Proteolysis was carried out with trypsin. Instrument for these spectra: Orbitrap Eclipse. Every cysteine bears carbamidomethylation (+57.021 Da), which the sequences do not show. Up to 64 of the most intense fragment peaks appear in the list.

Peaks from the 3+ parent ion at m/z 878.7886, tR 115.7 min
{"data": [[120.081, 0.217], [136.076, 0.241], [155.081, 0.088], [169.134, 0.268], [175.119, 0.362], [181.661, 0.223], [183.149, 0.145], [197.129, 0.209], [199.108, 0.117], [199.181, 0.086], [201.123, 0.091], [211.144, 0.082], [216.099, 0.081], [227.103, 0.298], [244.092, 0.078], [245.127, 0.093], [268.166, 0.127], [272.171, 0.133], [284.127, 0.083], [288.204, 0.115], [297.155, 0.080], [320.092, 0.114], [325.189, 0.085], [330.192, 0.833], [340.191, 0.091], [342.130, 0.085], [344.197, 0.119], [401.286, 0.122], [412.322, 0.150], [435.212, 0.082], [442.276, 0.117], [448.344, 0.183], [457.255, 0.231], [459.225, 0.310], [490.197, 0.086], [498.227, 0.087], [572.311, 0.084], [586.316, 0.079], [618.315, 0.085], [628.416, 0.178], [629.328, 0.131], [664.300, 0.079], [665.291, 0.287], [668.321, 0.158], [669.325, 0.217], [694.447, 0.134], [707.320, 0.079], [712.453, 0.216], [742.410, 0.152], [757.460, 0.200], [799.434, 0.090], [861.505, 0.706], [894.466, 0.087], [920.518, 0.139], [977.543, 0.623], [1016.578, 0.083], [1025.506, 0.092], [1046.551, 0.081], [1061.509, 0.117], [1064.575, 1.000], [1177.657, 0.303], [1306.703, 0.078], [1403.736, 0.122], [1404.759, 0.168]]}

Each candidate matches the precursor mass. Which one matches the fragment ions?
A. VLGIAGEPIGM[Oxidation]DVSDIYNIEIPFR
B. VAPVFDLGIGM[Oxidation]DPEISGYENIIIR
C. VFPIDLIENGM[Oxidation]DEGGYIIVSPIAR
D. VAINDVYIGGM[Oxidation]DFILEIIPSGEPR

Answer B: VAPVFDLGIGM[Oxidation]DPEISGYENIIIR.

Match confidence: near certain, 99%
Peak assignments: 1064.575 y9, 977.543 y8, 175.119 y1, 459.225 int(PVFD), 1177.657 y10, 136.076 Imm-Y, 120.081 Imm-F, 757.460 y6, 628.416 y5, 742.410 b7, 920.518 y7, 629.328 b6, 268.166 b3, 401.286 y3, 1403.736 y12, 344.197 int(PVF), 288.204 y2, 320.092 int(GM[Oxidation]D), 799.434 b8, 342.130 int(DPE), 572.311 int(PVFDL), 1046.551 y9-H2O, 1306.703 y11